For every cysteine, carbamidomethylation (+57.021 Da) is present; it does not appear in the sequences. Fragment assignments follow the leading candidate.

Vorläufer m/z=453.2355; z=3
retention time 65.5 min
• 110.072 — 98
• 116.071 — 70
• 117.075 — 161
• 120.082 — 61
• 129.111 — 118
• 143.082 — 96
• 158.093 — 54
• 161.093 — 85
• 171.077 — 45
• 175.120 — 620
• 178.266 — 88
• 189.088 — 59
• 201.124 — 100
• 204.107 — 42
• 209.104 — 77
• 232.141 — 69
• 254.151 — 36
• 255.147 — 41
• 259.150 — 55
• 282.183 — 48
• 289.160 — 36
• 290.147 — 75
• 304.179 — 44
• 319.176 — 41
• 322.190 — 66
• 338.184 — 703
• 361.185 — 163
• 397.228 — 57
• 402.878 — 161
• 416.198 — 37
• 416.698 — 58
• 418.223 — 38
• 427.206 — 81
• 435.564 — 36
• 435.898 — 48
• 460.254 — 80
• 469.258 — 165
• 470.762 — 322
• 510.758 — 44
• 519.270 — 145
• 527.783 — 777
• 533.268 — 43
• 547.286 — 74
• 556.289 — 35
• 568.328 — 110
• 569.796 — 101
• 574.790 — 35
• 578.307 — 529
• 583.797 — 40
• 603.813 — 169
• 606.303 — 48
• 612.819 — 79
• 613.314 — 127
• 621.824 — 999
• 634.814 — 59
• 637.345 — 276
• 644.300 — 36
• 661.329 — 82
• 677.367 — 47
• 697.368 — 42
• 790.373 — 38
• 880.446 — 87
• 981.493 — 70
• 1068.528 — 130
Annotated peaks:
175.120 y1 +R
232.141 y2 +G
361.185 y3 +E
460.254 y4 +V
547.286 y5 +S
661.329 y6 +N
790.373 y7 +E
209.104 b2 +HA
322.190 b3 +L
469.258 b4 +F
568.328 b5 +V
697.368 b6 +E
158.093 y1-NH3
644.300 y6-NH3
304.179 b3-H2O
110.072 imm H
120.082 imm F
Proposed peptide: HALFVENSVEGR
How sure: 0.99
Other possibilities: nothing close
Modifications: none | Calculated mass: 1356.6786 Da | Mass error: +4.5 ppm | Matched intensity: 22% | Protein: Methylase protein (RHE_CH00836, Q2KBY9) | Position in protein: 70-81 | Species: Rhizobium etli | Order not fixed by the main ion series: H1-A2

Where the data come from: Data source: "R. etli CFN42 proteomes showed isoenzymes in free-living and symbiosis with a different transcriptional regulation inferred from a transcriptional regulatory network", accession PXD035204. The origin of the sample is Rhizobium etli CFN 42. Conditions of this sample: strain: CFN42; material: bacteroids from root nodules; setting: symbiosis with Phaseolus vulgaris; time: 18 days post-inoculation. The protease here was trypsin. Instrument and fragmentation method: LTQ, HCD.